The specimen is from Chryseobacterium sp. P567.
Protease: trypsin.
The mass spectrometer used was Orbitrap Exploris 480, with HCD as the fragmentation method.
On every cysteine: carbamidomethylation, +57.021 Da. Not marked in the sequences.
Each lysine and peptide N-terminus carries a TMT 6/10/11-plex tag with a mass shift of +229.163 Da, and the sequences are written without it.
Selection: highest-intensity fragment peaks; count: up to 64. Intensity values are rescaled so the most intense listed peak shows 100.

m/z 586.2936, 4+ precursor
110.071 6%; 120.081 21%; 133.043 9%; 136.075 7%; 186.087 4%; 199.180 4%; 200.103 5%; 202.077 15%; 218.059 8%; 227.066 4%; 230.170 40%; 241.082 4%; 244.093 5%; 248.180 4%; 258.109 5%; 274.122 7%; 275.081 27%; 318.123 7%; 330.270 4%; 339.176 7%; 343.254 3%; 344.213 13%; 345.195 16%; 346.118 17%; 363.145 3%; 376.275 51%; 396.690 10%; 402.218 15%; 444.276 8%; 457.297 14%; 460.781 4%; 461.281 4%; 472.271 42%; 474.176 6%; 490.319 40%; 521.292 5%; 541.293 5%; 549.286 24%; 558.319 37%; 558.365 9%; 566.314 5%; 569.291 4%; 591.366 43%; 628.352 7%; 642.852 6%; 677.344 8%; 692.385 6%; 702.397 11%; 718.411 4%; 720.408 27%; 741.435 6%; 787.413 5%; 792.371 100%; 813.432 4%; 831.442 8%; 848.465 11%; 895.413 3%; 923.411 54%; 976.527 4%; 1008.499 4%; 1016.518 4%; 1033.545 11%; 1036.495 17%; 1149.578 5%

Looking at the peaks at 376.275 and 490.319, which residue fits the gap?
Measured gap 114.044 versus residue mass 114.043: a match to asparagine (N).

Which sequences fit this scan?
N(deam)GFQDMIICGGAQETNK
Reliability: 95%

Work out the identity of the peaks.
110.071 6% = unknown; 120.081 21% = imm(F); 133.043 9% = imm(C(cam)); 136.075 7% = unknown; 186.087 4% = internal GGA; 199.180 4% = unknown; 200.103 5% = internal AQ; 202.077 15% = unknown; 218.059 8% = internal CG; 227.066 4% = unknown; 230.170 40% = intact tag; 241.082 4% = unknown; 244.093 5% = internal QD; 248.180 4% = unknown; 258.109 5% = internal QE; 274.122 7% = internal IC; 275.081 27% = internal CGG; 318.123 7% = unknown; 330.270 4% = unknown; 339.176 7% = unknown; 343.254 3% = unknown; 344.213 13% = unknown; 345.195 16% = b1; 346.118 17% = internal CGGA; 363.145 3% = unknown; 376.275 51% = y1; 396.690 10% = unknown; 402.218 15% = b2; 444.276 8% = unknown; 457.297 14% = unknown; 460.781 4% = unknown; 461.281 4% = unknown; 472.271 42% = unknown; 474.176 6% = unknown; 490.319 40% = y2; 521.292 5% = a3; 541.293 5% = unknown; 549.286 24% = b3; 558.319 37% = unknown; 558.365 9% = unknown; 566.314 5% = unknown; 569.291 4% = unknown; 591.366 43% = y3; 628.352 7% = unknown; 642.852 6% = unknown; 677.344 8% = b4; 692.385 6% = unknown; 702.397 11% = y4-H2O; 718.411 4% = unknown; 720.408 27% = y4; 741.435 6% = unknown; 787.413 5% = unknown; 792.371 100% = b5; 813.432 4% = unknown; 831.442 8% = y5-NH3; 848.465 11% = y5; 895.413 3% = a6; 923.411 54% = b6; 976.527 4% = y7; 1008.499 4% = a7; 1016.518 4% = y8-NH3; 1033.545 11% = y8; 1036.495 17% = b7; 1149.578 5% = b8

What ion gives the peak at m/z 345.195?
Peak m/z 345.195 -> b1: the first residue (N), charge 1+.

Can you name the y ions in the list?
y1, y2, y3, y4, y5, y7 and y8.